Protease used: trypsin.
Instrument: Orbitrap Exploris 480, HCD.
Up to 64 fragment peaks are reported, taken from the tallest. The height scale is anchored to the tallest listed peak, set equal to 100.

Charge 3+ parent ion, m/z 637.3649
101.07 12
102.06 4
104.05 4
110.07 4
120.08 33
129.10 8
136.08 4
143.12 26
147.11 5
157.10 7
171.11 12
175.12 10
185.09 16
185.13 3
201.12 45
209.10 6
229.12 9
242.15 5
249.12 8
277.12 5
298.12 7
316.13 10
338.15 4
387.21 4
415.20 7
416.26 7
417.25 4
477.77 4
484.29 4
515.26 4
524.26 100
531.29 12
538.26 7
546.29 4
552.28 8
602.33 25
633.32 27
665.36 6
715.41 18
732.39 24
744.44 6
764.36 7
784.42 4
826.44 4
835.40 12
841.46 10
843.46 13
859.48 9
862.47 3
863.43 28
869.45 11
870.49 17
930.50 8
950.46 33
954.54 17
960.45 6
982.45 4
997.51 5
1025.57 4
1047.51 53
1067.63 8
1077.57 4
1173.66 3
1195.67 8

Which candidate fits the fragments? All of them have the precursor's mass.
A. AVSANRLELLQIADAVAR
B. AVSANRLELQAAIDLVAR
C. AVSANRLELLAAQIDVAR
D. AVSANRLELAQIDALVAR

Candidate A, AVSANRLELLQIADAVAR. Matched b and y ions per candidate: 13 for A, 6 for B, 8 for C and 7 for D.

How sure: high, 99%
Peaks accounted for:
143.12 → a2
602.33 → y6
715.41 → y7
870.49 → y16^2+
954.54 → b9
843.46 → y8
171.11 → b2
101.07 → immonium Q
531.29 → y5
175.12 → y1
841.46 → b8
859.48 → b17-H2O^2+
1067.63 → b10
1195.67 → b11
416.26 → y4
242.15 → int. AVA
826.44 → y8-NH3
102.06 → immonium E
477.77 → b9^2+
Likely also present: AHEVTPEAFADFIHSLK, 3+, precursor 637.99. Ions: y1 147.11, b2 209.10, b3 338.15, y4 484.29, b5 538.26, y6 744.44, b7 764.36, b8 835.40, y8 930.50, y9 1077.57